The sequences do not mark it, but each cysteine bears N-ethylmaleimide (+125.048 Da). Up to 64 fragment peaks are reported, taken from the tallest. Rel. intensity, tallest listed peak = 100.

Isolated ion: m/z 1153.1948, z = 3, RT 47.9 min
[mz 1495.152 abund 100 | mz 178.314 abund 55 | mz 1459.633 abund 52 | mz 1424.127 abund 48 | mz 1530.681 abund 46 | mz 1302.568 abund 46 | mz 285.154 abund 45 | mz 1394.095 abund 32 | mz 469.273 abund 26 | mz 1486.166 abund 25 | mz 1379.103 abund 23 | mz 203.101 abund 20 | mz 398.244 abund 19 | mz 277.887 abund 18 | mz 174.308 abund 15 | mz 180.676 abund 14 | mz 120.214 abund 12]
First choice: VGQLAAANEGYESAGHEGDISSATANSSSAHAITPS, possible
Labelled peaks: 203.101 y2, 285.154 b3, 398.244 b4, 469.273 b5, 1302.568 y27++, 1424.127 y29++, 1459.633 y30++, 1486.166 y31-H2O++, 1495.152 y31++, 1530.681 y32++

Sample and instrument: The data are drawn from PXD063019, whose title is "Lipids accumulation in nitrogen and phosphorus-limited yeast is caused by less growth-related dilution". The study's record names Yarrowia lipolytica and Rhodotorula toruloides. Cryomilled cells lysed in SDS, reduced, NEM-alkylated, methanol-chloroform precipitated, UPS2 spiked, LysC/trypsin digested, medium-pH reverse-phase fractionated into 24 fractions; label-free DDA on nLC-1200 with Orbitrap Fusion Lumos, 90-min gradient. The sample: strain: IFO0880; material: cells; method: label-free data-dependent acquisition, Orbitrap Fusion Lumos. Protease used: trypsin. The experiment used HCD for fragmentation.